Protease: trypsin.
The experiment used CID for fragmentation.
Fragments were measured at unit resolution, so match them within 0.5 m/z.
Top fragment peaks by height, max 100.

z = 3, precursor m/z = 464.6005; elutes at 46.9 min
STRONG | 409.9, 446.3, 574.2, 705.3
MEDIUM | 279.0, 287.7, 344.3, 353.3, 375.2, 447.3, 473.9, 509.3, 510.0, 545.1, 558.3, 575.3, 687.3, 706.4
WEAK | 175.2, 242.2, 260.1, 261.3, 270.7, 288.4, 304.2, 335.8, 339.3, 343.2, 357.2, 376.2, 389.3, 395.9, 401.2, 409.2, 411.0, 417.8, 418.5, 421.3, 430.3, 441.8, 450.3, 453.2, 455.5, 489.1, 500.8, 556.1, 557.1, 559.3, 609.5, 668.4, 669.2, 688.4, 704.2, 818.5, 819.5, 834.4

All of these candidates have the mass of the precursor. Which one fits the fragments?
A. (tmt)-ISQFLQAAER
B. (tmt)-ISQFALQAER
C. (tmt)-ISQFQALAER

Option A. How many b and y ions match? 15 for A, 11 for B and 12 for C.

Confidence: high, 99%
Marked peaks: y1 = 175.2; y2 = 304.2; y3 = 375.2; y4 = 446.3; y5 = 574.2; y5 2+ = 287.7; y6 2+ = 344.3; y7 = 834.4; y7 2+ = 417.8; b3 = 558.3; b4 = 705.3; b4 2+ = 353.3; b5 = 818.5; b5 2+ = 409.9; b6 2+ = 473.9; b7 2+ = 509.3; b8 2+ = 545.1; b9 2+ = 609.5; y6 or b4-H2O = 687.3; y3 13C = 376.2; y4 13C = 447.3; b3 13C = 559.3; y5 13C = 575.3; b4 13C = 706.4; b5 13C = 819.5